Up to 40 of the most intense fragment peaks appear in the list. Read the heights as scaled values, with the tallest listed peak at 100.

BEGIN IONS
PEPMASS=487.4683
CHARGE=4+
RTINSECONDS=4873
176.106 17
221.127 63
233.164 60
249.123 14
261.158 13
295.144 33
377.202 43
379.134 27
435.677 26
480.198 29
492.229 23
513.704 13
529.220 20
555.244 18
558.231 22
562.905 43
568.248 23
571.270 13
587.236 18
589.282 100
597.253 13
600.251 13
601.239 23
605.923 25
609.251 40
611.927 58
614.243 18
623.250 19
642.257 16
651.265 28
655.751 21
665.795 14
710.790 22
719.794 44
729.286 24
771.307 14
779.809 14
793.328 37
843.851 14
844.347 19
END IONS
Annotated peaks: 377.202 (y3); 492.229 (y4); 589.282 (y5); 295.144 (y5²⁺); 651.265 (y11²⁺); 719.794 (y12²⁺); 480.198 (y12³⁺); 793.328 (y13²⁺); 529.220 (y13³⁺); 843.851 (y14²⁺); 562.905 (y14³⁺); 611.927 (y15³⁺); 261.158 (b2); 435.677 (b7²⁺); 623.250 (b10²⁺); 571.270 (y5-H2O); 642.257 (y11-H2O²⁺); 710.790 (y12-H2O²⁺); 614.243 (b10-H2O²⁺); 233.164 (a2); 221.127 (int. FT-CO); 249.123 (int. FT); 844.347 (y14²⁺ iso1)
Matches:
#1 LFTFHADIC[Carboxymethyl]TLPDTEK + a calcium ion in place of two protons (+37.947 Da) (site open)	strong, 90%

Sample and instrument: Origin (species): Homo sapiens. Conditions of this sample: strain: adipose-derived mesenchymal stromal cells; material: conditioned medium; treatment: none (resting); extract: proteins retained on 3 kDa filter. Enzymatic digestion was performed using trypsin. The instrument was Orbitrap Fusion.